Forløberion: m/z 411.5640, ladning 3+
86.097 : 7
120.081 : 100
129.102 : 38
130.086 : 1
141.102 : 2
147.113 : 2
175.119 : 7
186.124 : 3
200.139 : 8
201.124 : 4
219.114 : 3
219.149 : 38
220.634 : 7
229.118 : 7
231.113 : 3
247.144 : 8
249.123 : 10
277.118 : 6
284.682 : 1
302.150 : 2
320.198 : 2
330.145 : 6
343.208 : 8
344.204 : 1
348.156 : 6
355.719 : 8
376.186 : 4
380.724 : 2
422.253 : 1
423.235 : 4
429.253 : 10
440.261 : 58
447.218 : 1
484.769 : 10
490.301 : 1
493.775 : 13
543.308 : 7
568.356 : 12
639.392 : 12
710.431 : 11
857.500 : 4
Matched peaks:
y1	175.119
y3	343.208
y4	440.261
y4^2	220.634
y5	568.356
y5^2	284.682
y6	639.392
y6^2	320.198
y7	710.431
y7^2	355.719
y8	857.500
y8^2	429.253
y9^2	493.775
y10^2	543.308
b2	247.144
b3	376.186
y4-H2O	422.253
y4-NH3	423.235
y9-H2O^2	484.769
a2	219.149
internal AK	200.139
internal VE-CO	201.124
internal FA	219.114
internal VE	229.118
internal EF-CO	249.123
internal EF	277.118
internal EFA-H2O	330.145
internal EFA	348.156
immonium F	120.081
Best match: FVEFAAKPPAR (confidence 99%)
Mods: none
Elemental formula: C59H89N15O14
Error: -0.9 ppm
Intensity explained: 85%
From protein: Paraspeckle component 1 (PSPC1, Q8WXF1)
Protein positions: 200-210
Precursor neutral mass: 1231.670 Da

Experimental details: Species: Homo sapiens. Frag. method: HCD.